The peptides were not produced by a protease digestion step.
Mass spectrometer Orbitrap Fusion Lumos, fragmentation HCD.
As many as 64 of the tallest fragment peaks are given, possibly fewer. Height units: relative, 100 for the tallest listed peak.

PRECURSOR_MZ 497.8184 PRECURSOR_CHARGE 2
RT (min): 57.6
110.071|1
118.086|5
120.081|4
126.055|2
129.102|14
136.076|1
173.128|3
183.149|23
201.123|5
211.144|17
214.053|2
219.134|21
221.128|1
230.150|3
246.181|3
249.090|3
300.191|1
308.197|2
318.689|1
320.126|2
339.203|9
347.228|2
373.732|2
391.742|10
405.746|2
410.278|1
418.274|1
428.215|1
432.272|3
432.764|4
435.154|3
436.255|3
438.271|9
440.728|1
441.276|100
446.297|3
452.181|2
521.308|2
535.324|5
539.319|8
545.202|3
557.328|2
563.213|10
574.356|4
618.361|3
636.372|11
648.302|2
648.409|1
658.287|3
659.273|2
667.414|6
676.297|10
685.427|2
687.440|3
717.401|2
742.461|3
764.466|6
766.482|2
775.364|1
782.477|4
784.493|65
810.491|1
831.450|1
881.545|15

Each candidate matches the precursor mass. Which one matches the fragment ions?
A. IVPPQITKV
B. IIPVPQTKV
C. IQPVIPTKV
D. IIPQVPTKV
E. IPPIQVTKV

Choose E, IPPIQVTKV. The matched b and y ions number 10 for A, 6 for B, 8 for C, 6 for D and 12 for E.

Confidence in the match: 99%
Marked peaks: 118.086 [y1], 246.181 [y2], 347.228 [y3], 446.297 [y4], 574.356 [y5], 687.440 [y6], 784.493 [y7], 881.545 [y8], 441.276 [y8++], 211.144 [b2], 308.197 [b3], 648.409 [b6], 557.328 [y5-NH3], 766.482 [y7-H2O], 432.272 [y8-H2O++], 432.764 [y8-NH3++], 183.149 [a2], 173.128 [int(VT-CO)], 201.123 [int(VT)], 230.150 [int(TK)], 339.203 [int(PIQ)], 436.255 [int(PPIQ)], 438.271 [int(PIQV)], 535.324 [int(PPIQV)], 539.319 [int(PIQVT)], 636.372 [int(PPIQVT)], 667.414 [int(PIQVTK)]